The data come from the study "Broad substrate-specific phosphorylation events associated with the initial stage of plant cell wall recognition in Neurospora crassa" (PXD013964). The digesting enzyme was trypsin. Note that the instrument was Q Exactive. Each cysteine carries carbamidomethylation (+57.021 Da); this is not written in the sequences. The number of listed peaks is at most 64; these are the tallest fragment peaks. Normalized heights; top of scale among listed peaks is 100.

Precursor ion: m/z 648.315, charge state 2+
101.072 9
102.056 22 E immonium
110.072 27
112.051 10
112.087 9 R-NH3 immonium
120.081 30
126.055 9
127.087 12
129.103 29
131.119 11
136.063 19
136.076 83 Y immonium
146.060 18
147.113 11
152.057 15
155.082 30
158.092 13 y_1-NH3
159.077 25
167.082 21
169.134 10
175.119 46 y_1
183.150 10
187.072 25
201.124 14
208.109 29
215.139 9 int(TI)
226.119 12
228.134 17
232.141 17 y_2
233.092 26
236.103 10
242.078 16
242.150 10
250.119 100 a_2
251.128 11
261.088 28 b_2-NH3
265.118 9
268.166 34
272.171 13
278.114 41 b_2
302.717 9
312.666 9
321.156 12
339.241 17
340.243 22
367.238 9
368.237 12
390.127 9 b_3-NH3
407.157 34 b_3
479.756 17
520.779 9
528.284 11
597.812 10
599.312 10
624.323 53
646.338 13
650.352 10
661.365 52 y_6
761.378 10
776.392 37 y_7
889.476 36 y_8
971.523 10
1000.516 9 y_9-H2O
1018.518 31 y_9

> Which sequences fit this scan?
- NYEIDTNTIGR, probability 99%

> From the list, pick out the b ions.
b2 and b3.

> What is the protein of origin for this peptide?
Hydroxymethylglutaryl-CoA synthase (NCU03922, Q1K5Z3), residues 70 to 80.

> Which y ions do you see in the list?
y1, y2, y6, y7, y8 and y9.